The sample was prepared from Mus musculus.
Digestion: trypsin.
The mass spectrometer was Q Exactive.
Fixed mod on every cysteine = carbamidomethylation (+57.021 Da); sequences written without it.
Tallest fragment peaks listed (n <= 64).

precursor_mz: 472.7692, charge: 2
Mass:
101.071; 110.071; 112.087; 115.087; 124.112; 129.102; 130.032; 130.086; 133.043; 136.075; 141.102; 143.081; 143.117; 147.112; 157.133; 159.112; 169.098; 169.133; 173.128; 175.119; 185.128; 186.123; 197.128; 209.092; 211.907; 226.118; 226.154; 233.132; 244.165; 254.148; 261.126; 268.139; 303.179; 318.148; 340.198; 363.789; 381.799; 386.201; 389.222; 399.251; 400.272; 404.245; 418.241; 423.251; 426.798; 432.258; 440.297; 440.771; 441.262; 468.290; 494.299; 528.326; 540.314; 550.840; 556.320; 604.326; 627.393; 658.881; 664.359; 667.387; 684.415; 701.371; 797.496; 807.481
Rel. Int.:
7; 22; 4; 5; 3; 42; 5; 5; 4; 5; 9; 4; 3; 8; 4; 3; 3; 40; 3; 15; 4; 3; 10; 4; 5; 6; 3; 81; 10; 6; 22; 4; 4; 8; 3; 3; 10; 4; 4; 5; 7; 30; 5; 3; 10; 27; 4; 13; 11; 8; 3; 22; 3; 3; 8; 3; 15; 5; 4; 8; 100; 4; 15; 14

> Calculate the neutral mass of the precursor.
The value is 943.524 Da, the product of (m/z − 1.00728) and 2.

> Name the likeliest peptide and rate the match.
M[+15.9949]LGVQRPK (0.99)

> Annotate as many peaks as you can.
[(147.112, "y1"), (244.165, "y2"), (528.326, "y4"), (627.393, "y5"), (684.415, "y6"), (797.496, "y7"), (399.251, "y7²⁺"), (261.126, "b2"), (318.148, "b3"), (701.371, "b6"), (129.102, "y1-H2O"), (130.086, "y1-NH3"), (226.154, "y2-H2O"), (667.387, "y6-NH3"), (197.128, "b2-CH4SO"), (254.148, "b3-CH4SO"), (233.132, "a2"), (440.771, "prec-CH4SO²⁺"), (101.071, "Imm-Q"), (112.087, "Imm-R-NH3")]